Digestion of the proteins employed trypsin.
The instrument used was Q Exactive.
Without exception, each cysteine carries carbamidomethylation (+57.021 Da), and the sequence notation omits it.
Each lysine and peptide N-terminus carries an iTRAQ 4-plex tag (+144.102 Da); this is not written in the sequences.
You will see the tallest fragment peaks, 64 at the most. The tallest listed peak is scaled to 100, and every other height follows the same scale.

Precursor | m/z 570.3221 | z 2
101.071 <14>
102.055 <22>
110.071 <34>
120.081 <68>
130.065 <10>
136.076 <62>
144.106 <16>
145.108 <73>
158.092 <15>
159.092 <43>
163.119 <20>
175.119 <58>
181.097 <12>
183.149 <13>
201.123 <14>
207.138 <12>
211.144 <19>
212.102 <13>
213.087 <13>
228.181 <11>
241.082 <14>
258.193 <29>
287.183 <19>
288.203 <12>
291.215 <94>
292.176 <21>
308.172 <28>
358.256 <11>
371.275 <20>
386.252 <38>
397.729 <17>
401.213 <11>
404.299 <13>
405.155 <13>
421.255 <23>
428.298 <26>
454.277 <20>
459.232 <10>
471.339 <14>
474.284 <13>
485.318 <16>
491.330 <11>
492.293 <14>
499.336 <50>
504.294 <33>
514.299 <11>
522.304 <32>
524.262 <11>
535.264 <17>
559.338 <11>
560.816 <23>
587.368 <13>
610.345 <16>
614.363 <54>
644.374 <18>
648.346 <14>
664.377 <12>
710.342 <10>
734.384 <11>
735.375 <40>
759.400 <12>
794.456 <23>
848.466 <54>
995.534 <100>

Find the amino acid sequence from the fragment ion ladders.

A neutral mass of 1138.630 Da follows from the precursor at m/z 570.3221 with charge 2+.

From a start of water plus a proton (19.018), the y ions read from the C-terminal end:
y1 175.119: +156.101 = R
y? 535.264: +360.145 = a stretch that the mass alone does not identify
y? 648.346: +113.082 = L/I
y? 735.375: +87.029 = S
y? 848.466: +113.091 = L/I
Delta (MH+ - last y): 291.17 = F with the terminal +144.10

Start at 1.007 (a proton) and follow the b series from the N-terminus:
b1 292.176: +291.169 = F with the terminal +144.10
b3 492.293: +200.117 = a mass that would fit L/I + S, or T + V

Putting the steps together: FLSL<360.145>R. This is not a full sequence. Leu and Ile weigh the same, so both are written L.

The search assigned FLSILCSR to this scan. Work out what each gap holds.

- LC[+57.0215]S: calculated 360.147, observed 360.145
Calculated mass 1138.629 Da; observed 1138.630 Da.

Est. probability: 99%
Identified fragments: 120.081 -> immonium F | 145.108 -> tag ion | 158.092 -> y(1)-NH3 | 175.119 -> y(1) | 292.176 -> b(1) | 405.155 -> y(3)-NH3 | 474.284 -> b(3)-H2O | 492.293 -> b(3) | 535.264 -> y(4) | 587.368 -> b(4)-H2O | 648.346 -> y(5) | 735.375 -> y(6) | 848.466 -> y(7)